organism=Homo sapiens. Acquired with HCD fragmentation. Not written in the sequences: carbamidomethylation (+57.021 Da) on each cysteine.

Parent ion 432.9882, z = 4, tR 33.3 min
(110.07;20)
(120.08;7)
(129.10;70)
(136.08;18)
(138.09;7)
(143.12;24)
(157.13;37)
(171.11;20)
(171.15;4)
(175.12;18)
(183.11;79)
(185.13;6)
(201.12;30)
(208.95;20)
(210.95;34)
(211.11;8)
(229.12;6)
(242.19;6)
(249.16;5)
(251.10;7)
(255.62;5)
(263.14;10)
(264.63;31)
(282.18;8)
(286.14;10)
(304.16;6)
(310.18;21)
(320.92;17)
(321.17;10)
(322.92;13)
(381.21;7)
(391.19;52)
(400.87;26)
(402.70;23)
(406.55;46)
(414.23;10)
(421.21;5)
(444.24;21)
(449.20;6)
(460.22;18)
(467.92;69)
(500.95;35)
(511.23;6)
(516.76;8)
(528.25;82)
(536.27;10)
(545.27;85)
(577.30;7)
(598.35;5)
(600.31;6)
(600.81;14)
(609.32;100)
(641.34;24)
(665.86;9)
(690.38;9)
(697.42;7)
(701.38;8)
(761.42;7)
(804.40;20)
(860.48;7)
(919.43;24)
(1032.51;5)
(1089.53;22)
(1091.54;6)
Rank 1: REILKGLDYLHSER
Estimated probability: 90%
Other contenders: none found
PTMs: none | Theoretical neutral mass: 1727.9319 Da | Precursor mass error: -4.7 ppm | Bonds covered: 11 of 13 | Source protein: Serine/threonine-protein kinase 25 (STK25, O00506) | Residues: 122-135 | Species: Homo sapiens | Observed mass: 1727.924 Da
What each peak is:
(110.07;20) Imm-H
(120.08;7) ?
(129.10;70) ?
(136.08;18) Imm-Y
(138.09;7) ?
(143.12;24) int(GL-CO)
(157.13;37) ?
(171.11;20) int(GL)
(171.15;4) ?
(175.12;18) y1
(183.11;79) ?
(185.13;6) ?
(201.12;30) int(LD-CO)
(208.95;20) ?
(210.95;34) ?
(211.11;8) ?
(229.12;6) int(LD)
(242.19;6) int(LK)
(249.16;5) ?
(251.10;7) ?
(255.62;5) y4-H2O(2+)
(263.14;10) ?
(264.63;31) y4(2+)
(282.18;8) ?
(286.14;10) int(GLD)
(304.16;6) y2
(310.18;21) ?
(320.92;17) ?
(321.17;10) y5(2+)
(322.92;13) ?
(381.21;7) ?
(391.19;52) y3
(400.87;26) ?
(402.70;23) y6(2+)
(406.55;46) y10(3+)
(414.23;10) int(KGLD)
(421.21;5) ?
(444.24;21) y11(3+)
(449.20;6) int(GLDY)
(460.22;18) y7(2+)
(467.92;69) ?
(500.95;35) ?
(511.23;6) y4-NH3
(516.76;8) y8(2+)
(528.25;82) y4
(536.27;10) y9-H2O(2+)
(545.27;85) y9(2+)
(577.30;7) ?
(598.35;5) ?
(600.31;6) y10-H2O(2+)
(600.81;14) y10-NH3(2+)
(609.32;100) y10(2+)
(641.34;24) y5
(665.86;9) y11(2+)
(690.38;9) ?
(697.42;7) ?
(701.38;8) ?
(761.42;7) ?
(804.40;20) y6
(860.48;7) ?
(919.43;24) y7
(1032.51;5) y8
(1089.53;22) y9
(1091.54;6) ?